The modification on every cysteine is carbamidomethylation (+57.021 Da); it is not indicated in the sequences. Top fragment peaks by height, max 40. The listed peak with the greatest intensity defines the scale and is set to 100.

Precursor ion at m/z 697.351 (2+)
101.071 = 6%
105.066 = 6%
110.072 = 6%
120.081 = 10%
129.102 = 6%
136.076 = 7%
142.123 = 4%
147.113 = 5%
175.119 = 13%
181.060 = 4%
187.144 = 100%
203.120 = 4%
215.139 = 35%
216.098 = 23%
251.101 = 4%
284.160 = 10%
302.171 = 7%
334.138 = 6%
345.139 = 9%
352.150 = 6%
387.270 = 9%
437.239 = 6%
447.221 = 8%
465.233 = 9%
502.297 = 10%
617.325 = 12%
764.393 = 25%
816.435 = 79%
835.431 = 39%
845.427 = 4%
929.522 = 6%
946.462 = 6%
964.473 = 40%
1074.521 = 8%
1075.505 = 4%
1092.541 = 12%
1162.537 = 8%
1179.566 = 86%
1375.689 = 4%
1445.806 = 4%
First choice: TISQEAFDDLVR
ID confidence: high, 99%
Not ruled out: none close
Mods: none
Elemental formula: C60H96N16O22
Theoretical neutral mass: 1392.6885 Da
Matched intensity: 74%
Observed mass: 1392.687 Da
Residues the ladder does not order: T1-I2, L10-V11
Labelled peaks:
101.071 = 6% Imm-Q
105.066 = 6% none
110.072 = 6% none
120.081 = 10% Imm-F
129.102 = 6% none
136.076 = 7% none
142.123 = 4% none
147.113 = 5% none
175.119 = 13% y1
181.060 = 4% none
187.144 = 100% a2
203.120 = 4% none
215.139 = 35% b2
216.098 = 23% internal-SQ
251.101 = 4% none
284.160 = 10% b3-H2O
302.171 = 7% b3
334.138 = 6% internal-AFD
345.139 = 9% internal-SQE
352.150 = 6% none
387.270 = 9% y3
437.239 = 6% none
447.221 = 8% none
465.233 = 9% none
502.297 = 10% y4
617.325 = 12% y5
764.393 = 25% y6
816.435 = 79% none
835.431 = 39% y7
845.427 = 4% none
929.522 = 6% none
946.462 = 6% y8-H2O
964.473 = 40% y8
1074.521 = 8% y9-H2O
1075.505 = 4% y9-NH3
1092.541 = 12% y9
1162.537 = 8% y10-NH3
1179.566 = 86% y10
1375.689 = 4% none
1445.806 = 4% none

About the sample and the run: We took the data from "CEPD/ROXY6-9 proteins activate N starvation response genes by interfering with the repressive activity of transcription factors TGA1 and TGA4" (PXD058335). Material from Arabidopsis thaliana was analysed. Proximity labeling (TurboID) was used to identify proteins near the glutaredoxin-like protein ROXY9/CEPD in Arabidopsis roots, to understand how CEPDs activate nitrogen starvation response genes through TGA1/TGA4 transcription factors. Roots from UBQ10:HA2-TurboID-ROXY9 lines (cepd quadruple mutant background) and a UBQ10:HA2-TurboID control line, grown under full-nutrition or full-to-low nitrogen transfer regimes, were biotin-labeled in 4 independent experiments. Sample conditions: strain: Col-0; material: root; treatment: biotin 150 µM, 1 h; extract: streptavidin pull-down of biotinylated proteins. Proteins were proteolysed with trypsin. Spectra from Q Exactive HF. Note that fragments of known charge are reported as if singly charged.